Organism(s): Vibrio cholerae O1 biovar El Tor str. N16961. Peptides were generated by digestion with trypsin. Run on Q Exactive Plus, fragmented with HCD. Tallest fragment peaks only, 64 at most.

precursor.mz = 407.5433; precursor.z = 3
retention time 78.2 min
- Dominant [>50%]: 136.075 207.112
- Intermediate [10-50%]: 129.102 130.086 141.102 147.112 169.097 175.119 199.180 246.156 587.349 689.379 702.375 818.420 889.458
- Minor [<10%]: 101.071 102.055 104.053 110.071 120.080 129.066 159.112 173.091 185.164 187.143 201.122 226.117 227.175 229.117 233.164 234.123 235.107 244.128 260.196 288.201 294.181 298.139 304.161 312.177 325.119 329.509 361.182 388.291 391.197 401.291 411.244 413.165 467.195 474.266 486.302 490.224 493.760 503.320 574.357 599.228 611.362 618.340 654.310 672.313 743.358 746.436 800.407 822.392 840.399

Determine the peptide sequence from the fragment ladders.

The precursor sits at m/z 407.5433 with charge 3+, so the neutral mass is 1219.608 Da.

Start at 19.018 (water plus a proton) and follow the y series from the C-terminus:
y1 147.112: +128.094 = K
y2 260.196: +113.084 = L/I
y3 388.291: +128.095 = K
y4 503.320: +115.029 = D
y5 574.357: +71.037 = A
y6 689.379: +115.022 = D
y7 818.420: +129.041 = E
y8 889.458: +71.038 = A
What remains between the final y ion and the whole peptide (MH+)? 331.16 = unidentified residues

What the steps support is [331.16 Da]AEDADKLK; they leave the rest open. L = Leu or Ile.

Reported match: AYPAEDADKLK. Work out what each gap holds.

The gap of 331.16 is AYP, calculated 331.153.
The peptide's calculated mass is 1219.608 Da.

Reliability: 99%
Matched peaks:
- 102.055: imm(E)
- 129.102: y1-H2O
- 130.086: y1-NH3
- 136.075: imm(Y)
- 141.102: internal PA-CO
- 147.112: y1
- 169.097: internal PA
- 207.112: a2
- 235.107: b2
- 244.128: internal DK
- 260.196: y2
- 298.139: internal PAE
- 304.161: a3
- 329.509: y9+++
- 388.291: y3
- 413.165: internal PAED
- 493.760: y9++
- 503.320: y4
- 574.357: y5
- 599.228: internal PAEDAD
- 689.379: y6
- 800.407: y7-H2O
- 818.420: y7
- 889.458: y8